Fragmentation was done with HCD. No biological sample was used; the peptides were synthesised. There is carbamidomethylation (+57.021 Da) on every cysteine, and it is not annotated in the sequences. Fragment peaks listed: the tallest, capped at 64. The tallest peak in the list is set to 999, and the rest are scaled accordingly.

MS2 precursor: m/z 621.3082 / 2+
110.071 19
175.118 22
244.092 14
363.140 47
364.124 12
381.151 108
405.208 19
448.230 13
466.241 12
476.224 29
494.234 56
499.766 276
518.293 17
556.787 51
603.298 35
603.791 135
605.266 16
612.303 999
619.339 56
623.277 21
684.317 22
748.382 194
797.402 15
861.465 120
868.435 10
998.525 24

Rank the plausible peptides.
ENHIETLTER
Est. probability: 99%

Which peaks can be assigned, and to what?
110.071: imm(H), 175.118: y_1, 244.092: b_2, 363.140: b_3-H2O, 364.124: b_3-NH3, 381.151: b_3, 405.208: y_3, 466.241: a_4, 476.224: b_4-H2O, 494.234: b_4, 499.766: y_8++, 518.293: y_4, 556.787: y_9++, 605.266: b_5-H2O, 612.303: precursor-H2O++, 619.339: y_5, 623.277: b_5, 748.382: y_6, 861.465: y_7, 998.525: y_8

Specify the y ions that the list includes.
y1, y3, y4, y5, y6, y7, y8 and y9.

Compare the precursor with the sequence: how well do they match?
Calculated m/z: 621.3097; error: -2.4 ppm.

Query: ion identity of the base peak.
m/z 612.303 is labelled precursor-H2O++, which refers to the whole peptide after loss of water.

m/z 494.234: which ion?
The signal at m/z 494.234 corresponds to b_4, namely the first 4 residues (ENHI), charge 1+.